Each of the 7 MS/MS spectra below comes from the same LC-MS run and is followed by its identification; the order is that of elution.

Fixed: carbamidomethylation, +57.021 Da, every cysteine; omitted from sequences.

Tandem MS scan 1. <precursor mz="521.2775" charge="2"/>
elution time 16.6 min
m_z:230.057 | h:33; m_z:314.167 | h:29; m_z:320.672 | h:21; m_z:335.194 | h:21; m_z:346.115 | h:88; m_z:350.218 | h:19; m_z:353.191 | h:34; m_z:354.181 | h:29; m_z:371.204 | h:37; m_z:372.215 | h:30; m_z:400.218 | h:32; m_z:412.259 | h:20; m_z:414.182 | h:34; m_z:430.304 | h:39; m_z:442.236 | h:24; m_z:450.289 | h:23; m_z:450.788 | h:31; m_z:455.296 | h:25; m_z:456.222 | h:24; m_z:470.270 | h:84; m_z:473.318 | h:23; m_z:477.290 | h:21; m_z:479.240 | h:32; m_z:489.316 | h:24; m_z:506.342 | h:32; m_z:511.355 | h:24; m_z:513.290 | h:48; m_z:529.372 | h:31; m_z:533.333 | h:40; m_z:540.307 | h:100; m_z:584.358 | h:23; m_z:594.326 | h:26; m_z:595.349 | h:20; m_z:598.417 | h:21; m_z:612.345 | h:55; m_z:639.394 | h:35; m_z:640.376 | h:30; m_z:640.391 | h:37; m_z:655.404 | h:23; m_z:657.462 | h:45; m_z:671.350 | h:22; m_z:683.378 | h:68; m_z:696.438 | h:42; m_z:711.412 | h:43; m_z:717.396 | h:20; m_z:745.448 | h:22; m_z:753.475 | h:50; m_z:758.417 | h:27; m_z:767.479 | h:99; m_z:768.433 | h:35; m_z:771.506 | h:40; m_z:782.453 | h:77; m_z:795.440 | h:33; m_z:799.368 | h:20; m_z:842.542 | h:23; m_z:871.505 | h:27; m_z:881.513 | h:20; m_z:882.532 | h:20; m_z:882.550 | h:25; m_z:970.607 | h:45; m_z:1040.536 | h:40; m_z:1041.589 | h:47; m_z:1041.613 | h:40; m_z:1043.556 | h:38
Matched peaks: 346.12 [b3]; 353.19 [y3-H2O]; 354.18 [y3-NH3]; 371.20 [y3]; 470.27 [y4]; 671.35 [b6]; 696.44 [y6]; 767.48 [y7]; 881.51 [y8]
Proposed peptide: CNALIVHSK (confidence 99%)
Calculated mass: 1040.5437 Da; Bond coverage: 5 of 8; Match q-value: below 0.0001; From protein: HTH-type transcriptional regulator GalS (galS, P25748); Taxon: Escherichia coli
Likely interfering peptide: AAGANKVAVIK, 2+, precursor 521.32. Ions: 430.30 [y4]; 529.37 [y5]; 612.35 [b7]; 657.46 [y6]; 683.38 [b8]; 771.51 [y7]; 782.45 [b9]; 842.54 [y8]; 970.61 [y10]

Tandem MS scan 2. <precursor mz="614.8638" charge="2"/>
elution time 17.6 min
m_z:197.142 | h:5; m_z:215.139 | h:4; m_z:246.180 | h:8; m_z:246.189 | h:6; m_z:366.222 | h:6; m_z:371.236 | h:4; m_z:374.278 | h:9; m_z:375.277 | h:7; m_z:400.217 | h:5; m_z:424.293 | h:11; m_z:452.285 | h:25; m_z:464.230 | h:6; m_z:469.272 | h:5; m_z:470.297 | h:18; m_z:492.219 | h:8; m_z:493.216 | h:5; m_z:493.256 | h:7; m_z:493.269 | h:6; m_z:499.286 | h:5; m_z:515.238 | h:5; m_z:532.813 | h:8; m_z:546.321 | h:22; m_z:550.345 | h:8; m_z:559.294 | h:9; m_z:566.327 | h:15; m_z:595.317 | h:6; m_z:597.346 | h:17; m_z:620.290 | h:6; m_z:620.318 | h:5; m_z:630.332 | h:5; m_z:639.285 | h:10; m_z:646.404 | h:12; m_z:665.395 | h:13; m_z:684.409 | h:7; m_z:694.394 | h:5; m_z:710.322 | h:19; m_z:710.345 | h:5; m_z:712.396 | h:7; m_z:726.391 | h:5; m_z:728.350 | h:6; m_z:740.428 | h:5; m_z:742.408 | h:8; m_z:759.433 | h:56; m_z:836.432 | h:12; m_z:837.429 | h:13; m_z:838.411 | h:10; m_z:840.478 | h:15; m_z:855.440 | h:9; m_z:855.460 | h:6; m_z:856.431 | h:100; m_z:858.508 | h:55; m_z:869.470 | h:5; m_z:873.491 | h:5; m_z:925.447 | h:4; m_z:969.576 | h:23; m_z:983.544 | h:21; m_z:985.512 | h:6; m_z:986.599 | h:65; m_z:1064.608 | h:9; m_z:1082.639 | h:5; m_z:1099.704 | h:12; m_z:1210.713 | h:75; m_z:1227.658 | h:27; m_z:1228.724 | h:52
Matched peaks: 215.14 [a2]; 246.18 [y2]; 371.24 [b3]; 374.28 [y3]; 400.22 [internal-VGDK]; 452.29 [b4-H2O]; 470.30 [b4]; 532.81 [b10-H2O++]; 546.32 [y5]; 550.35 [y10++]; 566.33 [b5-H2O]; 665.40 [b6-H2O]; 740.43 [b7]; 742.41 [y7-NH3]; 759.43 [y7]; 840.48 [y8-H2O]; 855.46 [b8]; 858.51 [y8]; 969.58 [y9-NH3]; 983.54 [b9]; 986.60 [y9]; 1064.61 [b10-H2O]; 1082.64 [b10]; 1099.70 [y10]; 1228.72 [precursor]
Proposed peptide: ELKVNVGDKVK (confidence 99%)
Calculated mass: 1227.7187 Da; Bond coverage: 9 of 10; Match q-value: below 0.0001; From protein: Dihydrolipoyllysine-residue acetyltransferase component of pyruvate dehydrogenase complex (aceF, P06959); Taxon: Escherichia coli

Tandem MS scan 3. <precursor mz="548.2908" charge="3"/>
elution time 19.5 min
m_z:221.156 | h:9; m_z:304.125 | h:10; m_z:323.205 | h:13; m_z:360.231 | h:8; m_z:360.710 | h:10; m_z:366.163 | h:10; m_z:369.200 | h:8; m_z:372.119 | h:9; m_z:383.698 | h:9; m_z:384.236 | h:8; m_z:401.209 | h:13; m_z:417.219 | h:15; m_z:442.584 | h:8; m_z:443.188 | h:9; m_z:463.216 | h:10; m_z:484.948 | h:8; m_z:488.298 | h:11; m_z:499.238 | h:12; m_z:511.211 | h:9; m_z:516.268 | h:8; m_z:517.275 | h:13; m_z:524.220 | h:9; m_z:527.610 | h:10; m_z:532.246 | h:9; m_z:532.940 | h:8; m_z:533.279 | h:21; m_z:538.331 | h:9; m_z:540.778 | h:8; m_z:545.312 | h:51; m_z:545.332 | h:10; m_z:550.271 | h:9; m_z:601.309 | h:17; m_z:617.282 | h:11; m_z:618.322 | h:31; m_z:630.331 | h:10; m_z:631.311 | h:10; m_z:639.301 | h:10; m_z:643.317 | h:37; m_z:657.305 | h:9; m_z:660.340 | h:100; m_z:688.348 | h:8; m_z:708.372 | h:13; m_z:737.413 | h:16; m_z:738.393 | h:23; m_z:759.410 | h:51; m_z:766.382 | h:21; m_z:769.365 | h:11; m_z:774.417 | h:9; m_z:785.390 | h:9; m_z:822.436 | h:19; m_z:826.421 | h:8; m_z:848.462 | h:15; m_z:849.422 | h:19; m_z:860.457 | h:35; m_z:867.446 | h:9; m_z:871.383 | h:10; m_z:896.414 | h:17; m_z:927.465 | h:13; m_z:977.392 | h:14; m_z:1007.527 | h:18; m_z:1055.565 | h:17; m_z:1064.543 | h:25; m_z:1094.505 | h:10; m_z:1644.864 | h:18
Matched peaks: 323.21 [b3-H2O]; 360.23 [y3]; 383.70 [b7-NH3++]; 463.22 [internal-FTVD]; 488.30 [y4]; 540.78 [b10-H2O++]; 545.31 [y5]; 601.31 [y11++]; 643.32 [y6-NH3]; 660.34 [y6]; 708.37 [y13++]; 759.41 [y7]; 766.38 [b7-NH3]; 860.46 [y8]; 867.45 [b8-NH3]; 1007.53 [y9]; 1064.54 [y10]
Proposed peptide: QVLTHGFTVDGQGRK (confidence 99%)
Calculated mass: 1641.8587 Da; Bond coverage: 10 of 14; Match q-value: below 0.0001; From protein: Isoleucine--tRNA ligase (ileS, Q8XA49); Taxon: Escherichia coli

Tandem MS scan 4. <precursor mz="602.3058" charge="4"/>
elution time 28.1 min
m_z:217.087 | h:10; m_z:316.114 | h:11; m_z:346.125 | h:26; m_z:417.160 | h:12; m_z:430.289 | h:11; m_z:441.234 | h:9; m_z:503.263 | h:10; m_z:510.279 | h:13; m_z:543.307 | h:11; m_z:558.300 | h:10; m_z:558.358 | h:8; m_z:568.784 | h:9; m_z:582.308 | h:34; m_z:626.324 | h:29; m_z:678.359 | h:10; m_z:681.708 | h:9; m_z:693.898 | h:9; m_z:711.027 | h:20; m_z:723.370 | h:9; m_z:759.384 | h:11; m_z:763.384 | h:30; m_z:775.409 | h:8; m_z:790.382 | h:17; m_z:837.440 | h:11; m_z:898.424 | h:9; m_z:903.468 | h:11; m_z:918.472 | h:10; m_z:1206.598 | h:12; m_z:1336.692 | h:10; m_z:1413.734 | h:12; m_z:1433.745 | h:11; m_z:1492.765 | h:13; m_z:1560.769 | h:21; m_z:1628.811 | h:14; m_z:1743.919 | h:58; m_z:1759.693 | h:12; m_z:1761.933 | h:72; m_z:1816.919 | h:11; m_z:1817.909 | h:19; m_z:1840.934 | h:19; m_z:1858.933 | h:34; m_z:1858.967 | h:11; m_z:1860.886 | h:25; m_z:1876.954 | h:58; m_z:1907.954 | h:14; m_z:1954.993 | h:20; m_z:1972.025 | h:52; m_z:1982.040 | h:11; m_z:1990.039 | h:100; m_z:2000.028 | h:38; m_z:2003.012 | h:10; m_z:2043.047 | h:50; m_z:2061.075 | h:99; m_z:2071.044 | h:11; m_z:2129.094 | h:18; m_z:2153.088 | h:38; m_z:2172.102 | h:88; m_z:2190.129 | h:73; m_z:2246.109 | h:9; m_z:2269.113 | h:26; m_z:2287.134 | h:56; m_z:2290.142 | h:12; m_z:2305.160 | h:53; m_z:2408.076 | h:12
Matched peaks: 316.11 [internal-DAE]; 346.13 [b3]; 417.16 [b4]; 510.28 [y13+++]; 626.32 [y16+++]; 837.44 [y14-H2O++]; 903.47 [y15++]; 1816.92 [b16]; 1817.91 [b16 13C]; 1858.97 [y16-H2O]; 1876.95 [y16]; 1972.03 [y17-H2O]; 1990.04 [y17]; 2043.05 [y18-H2O]; 2061.08 [y18]; 2172.10 [y19-H2O]; 2190.13 [y19]
Proposed peptide: DTEALANYLLRQLSLDAEENK (confidence 90%)
Calculated mass: 2405.2074 Da; Bond coverage: 7 of 20; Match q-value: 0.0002; From protein: Inner kinetochore subunit WIP1 (WIP1, Q2V2P8); Taxon: Saccharomyces cerevisiae

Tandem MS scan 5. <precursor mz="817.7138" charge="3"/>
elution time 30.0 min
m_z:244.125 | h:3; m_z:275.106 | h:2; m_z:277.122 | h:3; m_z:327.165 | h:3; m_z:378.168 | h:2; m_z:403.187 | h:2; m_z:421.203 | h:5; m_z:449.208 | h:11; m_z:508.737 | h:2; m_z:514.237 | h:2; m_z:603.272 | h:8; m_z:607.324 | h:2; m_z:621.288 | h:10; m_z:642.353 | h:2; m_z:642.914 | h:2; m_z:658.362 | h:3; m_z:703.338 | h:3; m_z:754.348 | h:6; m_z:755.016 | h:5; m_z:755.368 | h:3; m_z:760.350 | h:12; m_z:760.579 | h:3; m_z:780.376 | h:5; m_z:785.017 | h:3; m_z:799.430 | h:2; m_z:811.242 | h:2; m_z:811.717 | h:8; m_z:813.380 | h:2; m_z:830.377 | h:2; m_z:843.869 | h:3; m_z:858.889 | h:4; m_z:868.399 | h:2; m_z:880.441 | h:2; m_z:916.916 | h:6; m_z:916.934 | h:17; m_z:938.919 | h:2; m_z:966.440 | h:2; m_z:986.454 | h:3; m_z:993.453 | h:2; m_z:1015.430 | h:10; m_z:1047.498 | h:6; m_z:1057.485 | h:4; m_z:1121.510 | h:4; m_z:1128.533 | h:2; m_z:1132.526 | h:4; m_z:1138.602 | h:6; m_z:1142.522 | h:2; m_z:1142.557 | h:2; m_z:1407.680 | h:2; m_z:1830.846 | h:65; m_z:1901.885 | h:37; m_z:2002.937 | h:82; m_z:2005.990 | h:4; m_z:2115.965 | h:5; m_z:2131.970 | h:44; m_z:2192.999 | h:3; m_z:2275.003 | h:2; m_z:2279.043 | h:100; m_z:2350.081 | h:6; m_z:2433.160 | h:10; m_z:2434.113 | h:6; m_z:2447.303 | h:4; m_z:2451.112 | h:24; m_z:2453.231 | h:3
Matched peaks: 244.13 [y2-H2O]; 421.20 [a4]; 449.21 [b4]; 603.27 [b6-H2O]; 621.29 [b6]; 703.34 [internal-PQYEGK]; 760.35 [y19+++]; 811.72 [precursor-H2O+++]; 858.89 [y14-NH3++]; 993.45 [y17-NH3++]; 1015.43 [y8]; 1057.49 [y18-H2O++]; 1128.53 [y9]; 1830.85 [y15]; 1901.89 [y16]; 2002.94 [y17]; 2131.97 [y18]; 2279.04 [y19]; 2350.08 [y20]
Proposed peptide: TAFETAPQYEGKIGEQEYFDK (confidence 90%)
Calculated mass: 2450.1278 Da; Bond coverage: 8 of 20; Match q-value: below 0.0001; From protein: Ketol-acid reductoisomerase (NADP(+)) (ilvC, P58256); Taxon: Escherichia coli

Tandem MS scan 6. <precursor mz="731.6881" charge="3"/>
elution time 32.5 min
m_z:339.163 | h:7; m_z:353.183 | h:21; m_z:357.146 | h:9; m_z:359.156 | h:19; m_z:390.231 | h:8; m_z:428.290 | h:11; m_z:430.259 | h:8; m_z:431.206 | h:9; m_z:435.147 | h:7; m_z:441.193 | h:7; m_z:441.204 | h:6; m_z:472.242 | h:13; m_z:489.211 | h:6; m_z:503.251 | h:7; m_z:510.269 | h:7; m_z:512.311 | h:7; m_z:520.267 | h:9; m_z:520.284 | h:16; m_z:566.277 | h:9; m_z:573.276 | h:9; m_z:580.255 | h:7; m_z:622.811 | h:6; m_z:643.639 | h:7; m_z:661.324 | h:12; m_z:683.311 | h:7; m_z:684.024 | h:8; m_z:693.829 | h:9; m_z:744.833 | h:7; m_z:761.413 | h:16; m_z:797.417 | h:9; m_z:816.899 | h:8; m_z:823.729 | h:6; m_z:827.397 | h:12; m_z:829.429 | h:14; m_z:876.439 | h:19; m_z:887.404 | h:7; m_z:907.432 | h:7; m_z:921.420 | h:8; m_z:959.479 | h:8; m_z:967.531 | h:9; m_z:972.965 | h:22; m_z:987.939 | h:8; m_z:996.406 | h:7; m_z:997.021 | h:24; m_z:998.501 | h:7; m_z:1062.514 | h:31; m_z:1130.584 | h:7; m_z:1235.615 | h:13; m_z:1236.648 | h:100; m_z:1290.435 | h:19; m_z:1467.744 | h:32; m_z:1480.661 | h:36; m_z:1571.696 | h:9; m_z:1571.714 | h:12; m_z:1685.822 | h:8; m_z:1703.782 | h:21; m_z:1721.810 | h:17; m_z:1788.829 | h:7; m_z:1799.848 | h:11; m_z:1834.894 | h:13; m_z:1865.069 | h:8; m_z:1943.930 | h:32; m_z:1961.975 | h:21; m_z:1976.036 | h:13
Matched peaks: 359.16 [b3]; 390.23 [y3]; 472.24 [b4]; 761.41 [y7]; 876.44 [y8]; 972.97 [y17-H2O++]; 1062.51 [y9]; 1480.66 [y13]; 1703.78 [y15-H2O]; 1721.81 [y15]; 1834.89 [y16]
Proposed peptide: TEQLQLDTAMWDTAQAKDK (confidence 90%)
Calculated mass: 2192.0419 Da; Bond coverage: 7 of 18; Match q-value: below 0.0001; From protein: D-galactose/methyl-galactoside binding periplasmic protein MglB (mglB, P0AEE5); Taxon: Escherichia coli

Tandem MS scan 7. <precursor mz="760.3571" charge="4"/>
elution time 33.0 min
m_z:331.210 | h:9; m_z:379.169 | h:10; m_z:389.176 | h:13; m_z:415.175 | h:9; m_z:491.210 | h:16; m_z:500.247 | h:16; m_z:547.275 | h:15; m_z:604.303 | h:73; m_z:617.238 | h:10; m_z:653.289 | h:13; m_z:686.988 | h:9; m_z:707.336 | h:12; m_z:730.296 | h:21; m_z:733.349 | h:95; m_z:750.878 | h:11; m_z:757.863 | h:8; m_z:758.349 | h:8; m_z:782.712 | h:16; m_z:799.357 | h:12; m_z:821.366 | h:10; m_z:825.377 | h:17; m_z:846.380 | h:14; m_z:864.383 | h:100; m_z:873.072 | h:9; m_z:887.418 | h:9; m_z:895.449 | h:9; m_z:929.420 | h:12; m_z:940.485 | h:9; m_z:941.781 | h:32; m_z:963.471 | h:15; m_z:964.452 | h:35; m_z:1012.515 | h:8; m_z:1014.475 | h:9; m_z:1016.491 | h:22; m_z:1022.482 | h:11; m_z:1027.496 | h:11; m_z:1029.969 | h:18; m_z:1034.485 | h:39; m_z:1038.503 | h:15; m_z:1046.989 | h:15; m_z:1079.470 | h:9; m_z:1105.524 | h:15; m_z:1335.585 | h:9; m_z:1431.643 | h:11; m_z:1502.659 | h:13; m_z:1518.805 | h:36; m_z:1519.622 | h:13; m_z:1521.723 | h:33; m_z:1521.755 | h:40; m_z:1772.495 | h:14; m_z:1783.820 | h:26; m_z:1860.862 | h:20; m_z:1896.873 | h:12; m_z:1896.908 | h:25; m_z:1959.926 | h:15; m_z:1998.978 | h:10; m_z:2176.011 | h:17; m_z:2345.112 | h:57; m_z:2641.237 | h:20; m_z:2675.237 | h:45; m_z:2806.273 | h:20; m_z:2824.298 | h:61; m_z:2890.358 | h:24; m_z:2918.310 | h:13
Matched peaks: 331.21 [y3]; 547.28 [y5]; 604.30 [y6]; 707.34 [b13++]; 733.35 [y7]; 846.38 [y8-H2O]; 864.38 [y8]; 941.78 [y26+++]; 963.47 [y9]; 1016.49 [y10-H2O]; 1029.97 [b19-NH3++]; 1034.49 [y10]; 1038.50 [b19++]; 1105.52 [y11]; 1783.82 [y17]; 1896.91 [y18]; 2345.11 [y22]; 2806.27 [y26-NH3]
Proposed peptide: NTFETTPDHVLSAYKDNAAVMEGSEVGR (confidence 90%)
Calculated mass: 3037.4087 Da; Bond coverage: 13 of 27; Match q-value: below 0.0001; From protein: Phosphoribosylformylglycinamidine synthase (purL, Q8XA46); Taxon: Escherichia coli

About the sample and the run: Organisms in this study: Saccharomyces cerevisiae and Escherichia coli str. K-12 substr. W3110. The study develops a workflow to enrich newly synthesised proteins labelled by BONCAT (azidohomoalanine) using click chemistry and streptavidin affinity capture for metaproteomics. It was tested on a mixture of AHA-labelled E. coli shifted from glucose to lactose and unlabelled yeast. It was then applied to a laboratory biogas reactor community shifted from glucose to ethanol. Sample details: extract: newly synthesised protein eluate (amino acid-blocked streptavidin beads). The digesting enzyme was trypsin. MS/MS acquired on Bruker Daltonics timsTOF series.